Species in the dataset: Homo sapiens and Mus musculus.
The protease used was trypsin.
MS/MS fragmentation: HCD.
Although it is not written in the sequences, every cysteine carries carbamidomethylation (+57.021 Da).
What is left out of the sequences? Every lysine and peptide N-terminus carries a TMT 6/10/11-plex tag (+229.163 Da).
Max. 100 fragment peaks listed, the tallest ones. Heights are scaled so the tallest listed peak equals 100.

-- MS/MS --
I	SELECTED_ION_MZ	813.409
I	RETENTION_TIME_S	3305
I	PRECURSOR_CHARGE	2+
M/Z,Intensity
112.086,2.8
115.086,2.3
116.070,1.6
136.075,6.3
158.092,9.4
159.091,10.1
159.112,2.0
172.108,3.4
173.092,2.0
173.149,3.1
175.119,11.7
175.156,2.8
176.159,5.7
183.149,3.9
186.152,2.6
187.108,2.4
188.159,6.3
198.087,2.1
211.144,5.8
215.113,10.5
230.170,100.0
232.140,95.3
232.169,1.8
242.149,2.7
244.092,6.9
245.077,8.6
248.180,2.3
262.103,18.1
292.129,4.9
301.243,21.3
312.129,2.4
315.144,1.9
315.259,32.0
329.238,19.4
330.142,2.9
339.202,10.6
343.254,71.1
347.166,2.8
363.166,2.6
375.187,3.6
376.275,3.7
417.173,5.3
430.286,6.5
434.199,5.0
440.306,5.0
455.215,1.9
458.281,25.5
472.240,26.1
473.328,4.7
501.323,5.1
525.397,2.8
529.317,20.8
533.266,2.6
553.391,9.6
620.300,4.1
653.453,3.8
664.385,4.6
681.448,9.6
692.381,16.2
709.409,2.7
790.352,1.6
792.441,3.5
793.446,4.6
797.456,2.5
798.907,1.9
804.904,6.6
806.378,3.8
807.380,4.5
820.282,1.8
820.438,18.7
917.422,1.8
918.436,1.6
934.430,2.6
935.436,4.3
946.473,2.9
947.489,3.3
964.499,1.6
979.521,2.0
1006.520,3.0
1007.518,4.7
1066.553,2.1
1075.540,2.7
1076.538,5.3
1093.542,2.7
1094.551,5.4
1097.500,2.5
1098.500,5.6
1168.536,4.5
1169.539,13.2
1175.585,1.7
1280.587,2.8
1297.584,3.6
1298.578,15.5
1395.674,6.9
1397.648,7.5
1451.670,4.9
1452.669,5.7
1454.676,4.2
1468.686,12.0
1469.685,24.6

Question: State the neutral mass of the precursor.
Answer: The value is 1624.803 Da, the product of (m/z − 1.00728) and 2.

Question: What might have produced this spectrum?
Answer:
1) VEAYQWSVSDGR - firm, 99%

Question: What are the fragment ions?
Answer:
- imm R-NH3, 112.086
- imm Y, 136.075
- y(1)-NH3, 158.092
- imm W, 159.091
- y(1), 175.119
- y(2)-NH3, 215.113
- cleaved tag, 230.170
- y(2), 232.140
- a(1), 301.243
- b(1), 329.238
- y(3)-NH3, 330.142
- y(3), 347.166
- internal AYQ, 363.166
- y(4)-NH3, 417.173
- a(2), 430.286
- y(4), 434.199
- b(2), 458.281
- a(3), 501.323
- b(3), 529.317
- y(5), 533.266
- y(6), 620.300
- a(4), 664.385
- b(4), 692.381
- a(5), 792.441
- y(7), 806.378
- b(5), 820.438
- y(8), 934.430
- b(6), 1006.520
- b(7)-H2O, 1075.540
- b(7), 1093.542
- y(9), 1097.500
- y(10), 1168.536
- b(8)-NH3, 1175.585
- y(11), 1297.584

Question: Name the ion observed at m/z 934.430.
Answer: What appears at m/z 934.430 is y(8), namely the last 8 residues (QWSVSDGR), charge 1+.

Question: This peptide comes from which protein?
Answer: Phospholipase A-2-activating protein (Plaa, P27612, Mus musculus), residues 362 to 373.

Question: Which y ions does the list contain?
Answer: y1, y2, y3, y4, y5, y6, y7, y8, y9, y10 and y11.